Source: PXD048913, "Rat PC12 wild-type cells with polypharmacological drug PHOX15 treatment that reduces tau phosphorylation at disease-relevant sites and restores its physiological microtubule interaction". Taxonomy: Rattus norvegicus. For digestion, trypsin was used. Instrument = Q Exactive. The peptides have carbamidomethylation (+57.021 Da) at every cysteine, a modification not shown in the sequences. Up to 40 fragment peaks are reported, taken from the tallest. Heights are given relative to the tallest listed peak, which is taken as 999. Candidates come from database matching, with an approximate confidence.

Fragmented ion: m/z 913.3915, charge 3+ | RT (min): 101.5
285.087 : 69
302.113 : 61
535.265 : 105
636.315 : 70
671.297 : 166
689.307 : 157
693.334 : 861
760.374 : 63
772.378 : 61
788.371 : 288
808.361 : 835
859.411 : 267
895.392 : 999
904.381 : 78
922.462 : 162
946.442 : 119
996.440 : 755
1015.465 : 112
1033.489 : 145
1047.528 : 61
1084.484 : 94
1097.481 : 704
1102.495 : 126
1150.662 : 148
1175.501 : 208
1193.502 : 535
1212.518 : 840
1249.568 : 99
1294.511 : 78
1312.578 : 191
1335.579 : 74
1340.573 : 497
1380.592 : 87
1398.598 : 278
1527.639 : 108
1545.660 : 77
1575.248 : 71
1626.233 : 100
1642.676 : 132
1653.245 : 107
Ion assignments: 535.27 y4, 636.32 y5 +T, 693.33 y6 +G, 808.36 y7 +D, 895.39 y8 +S, 996.44 y9 +T, 1097.48 y10 +T, 1212.52 y11 +D, 1398.60 y12 +W, 1545.66 y13 +F, 689.31 b6, 788.37 b7 +V, 859.41 b8 +A, 946.44 b9 +S, 1193.50 b11 +SC, 1340.57 b12 +F, 1380.59 y12-H2O, 1527.64 y13-H2O, 671.30 b6-H2O, 1015.47 b10-H2O, 1175.50 b11-H2O, 760.37 a7, 1312.58 a12, 302.11 WD internal
First choice: SPYGFHVASSCFWDTTSDGTCTVR
Assignment confidence: 0.99
Chemical formula: C118H168N32O40S2 | Calculated monoisotopic mass: 2737.1537 Da | Precursor mass error: -0.4 ppm | Share of listed intensity explained: 84% | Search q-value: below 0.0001 | Organism: Rattus norvegicus | Observed mass: 2737.153 Da